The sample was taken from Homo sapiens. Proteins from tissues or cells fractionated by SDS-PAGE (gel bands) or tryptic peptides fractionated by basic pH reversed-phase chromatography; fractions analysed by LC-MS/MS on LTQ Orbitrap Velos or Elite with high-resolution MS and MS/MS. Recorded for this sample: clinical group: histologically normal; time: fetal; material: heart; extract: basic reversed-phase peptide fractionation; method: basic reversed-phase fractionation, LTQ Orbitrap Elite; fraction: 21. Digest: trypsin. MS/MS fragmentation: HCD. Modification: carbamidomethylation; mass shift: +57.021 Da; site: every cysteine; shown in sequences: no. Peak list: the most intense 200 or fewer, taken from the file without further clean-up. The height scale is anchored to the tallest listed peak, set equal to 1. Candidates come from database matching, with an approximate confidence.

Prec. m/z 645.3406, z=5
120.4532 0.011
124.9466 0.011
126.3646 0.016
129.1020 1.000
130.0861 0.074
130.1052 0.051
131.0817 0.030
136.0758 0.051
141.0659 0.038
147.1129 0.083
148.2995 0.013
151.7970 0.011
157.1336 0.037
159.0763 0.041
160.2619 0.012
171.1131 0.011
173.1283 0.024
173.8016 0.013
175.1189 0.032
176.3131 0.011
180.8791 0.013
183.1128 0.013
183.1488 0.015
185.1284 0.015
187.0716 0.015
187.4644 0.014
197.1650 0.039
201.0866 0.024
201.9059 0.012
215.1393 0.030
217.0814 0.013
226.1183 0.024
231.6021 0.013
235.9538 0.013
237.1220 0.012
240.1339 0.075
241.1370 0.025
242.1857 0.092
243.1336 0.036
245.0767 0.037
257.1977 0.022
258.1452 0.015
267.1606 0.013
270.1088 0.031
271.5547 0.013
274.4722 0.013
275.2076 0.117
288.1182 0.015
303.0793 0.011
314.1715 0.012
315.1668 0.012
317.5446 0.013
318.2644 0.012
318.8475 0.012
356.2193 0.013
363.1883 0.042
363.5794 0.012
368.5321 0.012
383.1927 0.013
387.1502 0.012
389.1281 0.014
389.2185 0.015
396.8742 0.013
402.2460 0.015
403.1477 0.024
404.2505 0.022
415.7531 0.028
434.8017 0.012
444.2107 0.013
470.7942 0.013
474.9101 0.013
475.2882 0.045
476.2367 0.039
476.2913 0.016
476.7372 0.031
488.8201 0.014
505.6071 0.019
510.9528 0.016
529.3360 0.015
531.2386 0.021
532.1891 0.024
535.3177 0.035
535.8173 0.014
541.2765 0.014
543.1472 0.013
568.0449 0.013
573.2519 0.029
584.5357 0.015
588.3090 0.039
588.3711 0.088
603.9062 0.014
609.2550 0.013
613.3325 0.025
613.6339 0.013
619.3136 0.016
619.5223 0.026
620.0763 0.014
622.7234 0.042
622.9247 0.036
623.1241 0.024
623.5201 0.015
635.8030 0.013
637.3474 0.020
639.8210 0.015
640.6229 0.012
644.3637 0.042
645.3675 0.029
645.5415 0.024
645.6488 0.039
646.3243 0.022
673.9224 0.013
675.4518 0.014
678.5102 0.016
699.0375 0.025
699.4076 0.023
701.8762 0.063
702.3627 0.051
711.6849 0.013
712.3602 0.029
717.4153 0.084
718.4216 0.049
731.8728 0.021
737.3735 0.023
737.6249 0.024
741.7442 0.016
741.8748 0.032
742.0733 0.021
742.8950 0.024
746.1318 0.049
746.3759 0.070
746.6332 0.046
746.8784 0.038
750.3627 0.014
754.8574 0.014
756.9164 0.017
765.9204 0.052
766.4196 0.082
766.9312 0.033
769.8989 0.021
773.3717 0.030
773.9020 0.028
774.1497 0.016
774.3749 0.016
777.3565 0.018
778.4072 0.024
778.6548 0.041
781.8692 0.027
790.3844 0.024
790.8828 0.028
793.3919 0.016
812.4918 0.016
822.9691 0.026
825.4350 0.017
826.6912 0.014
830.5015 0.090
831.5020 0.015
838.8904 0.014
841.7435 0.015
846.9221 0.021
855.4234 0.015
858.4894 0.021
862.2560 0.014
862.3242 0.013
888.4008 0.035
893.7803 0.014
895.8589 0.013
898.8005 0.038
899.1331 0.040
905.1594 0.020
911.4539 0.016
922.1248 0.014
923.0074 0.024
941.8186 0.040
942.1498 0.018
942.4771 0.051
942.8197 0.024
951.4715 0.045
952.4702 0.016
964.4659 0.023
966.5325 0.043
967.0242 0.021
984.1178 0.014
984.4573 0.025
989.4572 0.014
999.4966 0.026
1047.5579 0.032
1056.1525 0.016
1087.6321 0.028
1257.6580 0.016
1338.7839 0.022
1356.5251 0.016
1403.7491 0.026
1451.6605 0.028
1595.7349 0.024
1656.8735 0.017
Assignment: LKGTEDELDKYSEALKDAQ(+0.98)EKLELAEKK - 98%
Mods: deamidation on Q19
Chemical formula: C140H232N34O52
Explained intensity: 49%
Order not fixed by the main ion series: G3-T4, D6-E7, L8-K10, Y11-E13, D17-Q19, E20-K21
Fragment assignments: y1-H2O+ (129.10); y1-NH3+ (130.09); y1-H2O+ isotope (130.11); immonium Y (136.08); y1+ (147.11); b2+ (242.19); y2-H2O+ (257.20); int(GTE-H2O) (270.11); y2+ (275.21); int(GTE) (288.12); int(EAL) (314.17); int(KDA) (315.17); int(LEL) (356.22); int(GTED) (403.15); y3+ (404.25); y7++ (415.75); int(KDAQ(+0.98)) (444.21); y8-H2O++ (470.79); y4+ (475.29); y4+ isotope (476.29); y13+++ (510.95); y9-H2O++ (535.32); y9-H2O++ isotope (535.82); y5+ (588.37); y27^5 (622.72); y27^5 isotope (622.92); y27^5 2nd isotope (623.12); y6-H2O+ (699.41); y12++ (701.88); y6+ (717.42); y6+ isotope (718.42); b13++ (754.86); y13-H2O++ (756.92); y13++ (765.92); y13++ isotope (766.42); b7+ (773.37); b7+ isotope (774.37); b14-NH3++ (781.87); b14++ (790.38); b14++ isotope (790.88); y7-H2O+ (812.49); y7+ (830.50); y7+ isotope (831.50); b15++ (846.92); y23+++ (898.80); y23+++ isotope (899.13); y24+++ (941.82); y24+++ isotope (942.15); y24+++ 2nd isotope (942.48); y24+++ 3rd isotope (942.82); y18++ (1047.56); y9+ (1087.63)